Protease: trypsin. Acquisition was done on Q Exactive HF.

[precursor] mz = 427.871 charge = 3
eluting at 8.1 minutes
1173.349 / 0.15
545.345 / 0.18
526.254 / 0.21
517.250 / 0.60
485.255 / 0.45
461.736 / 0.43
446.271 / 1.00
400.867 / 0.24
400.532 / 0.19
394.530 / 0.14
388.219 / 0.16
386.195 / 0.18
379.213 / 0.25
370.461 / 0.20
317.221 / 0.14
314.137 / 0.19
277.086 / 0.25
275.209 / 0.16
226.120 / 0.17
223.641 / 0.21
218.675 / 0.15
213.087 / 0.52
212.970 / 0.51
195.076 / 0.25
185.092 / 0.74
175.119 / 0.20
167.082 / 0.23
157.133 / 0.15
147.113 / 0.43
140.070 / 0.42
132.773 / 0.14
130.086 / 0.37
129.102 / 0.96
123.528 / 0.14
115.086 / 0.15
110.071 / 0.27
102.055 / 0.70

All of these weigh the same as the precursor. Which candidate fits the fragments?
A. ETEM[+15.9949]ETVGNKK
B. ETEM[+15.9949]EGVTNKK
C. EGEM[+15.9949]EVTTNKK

The answer is ETEM[+15.9949]ETVGNKK, option A.

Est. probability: 0.99
Annotation:
102.055	a1
129.102	y1-H2O
130.086	y1-NH3
147.113	y1
213.087	b2-H2O
223.641	y4^2
275.209	y2
277.086	int(EM[+15.9949])
379.213	y7-H2O^2
388.219	y7^2
446.271	y4
461.736	y8^2
517.250	y9-H2O^2
526.254	y9^2
545.345	y5